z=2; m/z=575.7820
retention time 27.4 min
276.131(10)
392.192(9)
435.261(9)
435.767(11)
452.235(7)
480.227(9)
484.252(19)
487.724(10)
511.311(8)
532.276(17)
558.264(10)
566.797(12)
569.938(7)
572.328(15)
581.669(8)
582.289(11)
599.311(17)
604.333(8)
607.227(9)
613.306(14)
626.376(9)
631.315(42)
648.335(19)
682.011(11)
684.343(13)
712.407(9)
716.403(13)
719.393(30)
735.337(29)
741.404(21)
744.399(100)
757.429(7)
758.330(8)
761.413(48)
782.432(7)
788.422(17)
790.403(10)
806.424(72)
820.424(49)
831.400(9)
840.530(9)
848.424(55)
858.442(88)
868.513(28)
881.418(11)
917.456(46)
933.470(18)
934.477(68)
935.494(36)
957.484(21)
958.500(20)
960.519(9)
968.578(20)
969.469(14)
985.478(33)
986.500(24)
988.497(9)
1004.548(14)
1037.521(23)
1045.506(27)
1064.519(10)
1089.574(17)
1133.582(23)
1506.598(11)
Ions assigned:
572.328: y4
719.393: y5
806.424: y6
934.477: y7
735.337: b6
848.424: b7
985.478: b8
788.422: y6-H2O
917.456: y7-NH3
1045.506: y8-H2O
831.400: b7-NH3
820.424: a7
957.484: a8
935.494: y7 M+1
958.500: a8 M+1
Proposed peptide: SEQSFRIHF [0.99]
Modified residues: none
Molecular formula: C52H75N15O15
Calculated monoisotopic mass: 1149.5567 Da
Backbone bonds with an ion: 7 of 8
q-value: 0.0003
Source protein: Protein NLRC5 (NLRC5, Q86WI3)
Stretches of unproven order: S1-E2

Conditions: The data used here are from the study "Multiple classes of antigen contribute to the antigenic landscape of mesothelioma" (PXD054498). Species of origin: Homo sapiens. Recorded for this sample: material: pleural effusion cells; clinical group: epithelioid malignant pleural mesothelioma; extract: HLA class I peptides (W6/32 immunoprecipitation). Protease: none. Acquired on Bruker Daltonics timsTOF series.